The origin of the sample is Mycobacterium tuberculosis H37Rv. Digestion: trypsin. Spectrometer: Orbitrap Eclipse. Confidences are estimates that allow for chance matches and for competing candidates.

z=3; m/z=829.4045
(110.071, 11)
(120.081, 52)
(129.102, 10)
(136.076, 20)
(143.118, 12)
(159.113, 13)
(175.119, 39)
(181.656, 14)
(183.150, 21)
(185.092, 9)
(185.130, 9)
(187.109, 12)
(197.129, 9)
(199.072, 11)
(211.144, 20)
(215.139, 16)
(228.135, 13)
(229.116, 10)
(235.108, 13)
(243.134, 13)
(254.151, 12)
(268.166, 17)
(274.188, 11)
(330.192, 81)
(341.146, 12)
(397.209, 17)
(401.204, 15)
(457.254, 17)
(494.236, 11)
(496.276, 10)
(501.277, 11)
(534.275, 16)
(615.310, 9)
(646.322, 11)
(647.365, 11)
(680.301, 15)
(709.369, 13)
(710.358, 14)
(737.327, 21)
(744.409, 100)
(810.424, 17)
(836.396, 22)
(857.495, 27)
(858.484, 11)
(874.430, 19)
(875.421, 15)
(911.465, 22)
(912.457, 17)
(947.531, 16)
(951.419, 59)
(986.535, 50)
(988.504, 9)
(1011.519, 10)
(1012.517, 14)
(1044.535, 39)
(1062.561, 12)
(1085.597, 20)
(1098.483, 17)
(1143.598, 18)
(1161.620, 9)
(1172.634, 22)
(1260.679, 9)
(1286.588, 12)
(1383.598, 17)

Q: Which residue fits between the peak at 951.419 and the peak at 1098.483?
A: Spacing 147.064 -> phenylalanine (F), residue mass 147.068.

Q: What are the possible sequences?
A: HGALDADGVDFSESVELPLMEVR (secure, 99%)

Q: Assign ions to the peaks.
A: 110.071 = H immonium, 120.081 = F immonium, 159.113 = SV-CO internal, 175.119 = y1+, 183.150 = LP-CO internal, 185.130 = AL internal, 187.109 = SV internal, 211.144 = LP internal, 215.139 = EL-CO internal, 235.108 = FS internal, 243.134 = EL internal, 274.188 = y2+, 494.236 = b5+, 534.275 = y4+, 647.365 = y5+, 680.301 = b7+, 737.327 = b8+, 744.409 = y6+, 836.396 = b9+, 857.495 = y7+, 951.419 = b10+, 986.535 = y8+, 1085.597 = y9+, 1098.483 = b11+, 1172.634 = y10+, 1383.598 = b14-H2O+

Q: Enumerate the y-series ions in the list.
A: y1, y2, y4, y5, y6, y7, y8, y9 and y10.

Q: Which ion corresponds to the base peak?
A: For m/z 744.409, the assignment is y6+: the last 6 residues (PLMEVR), charge 1+.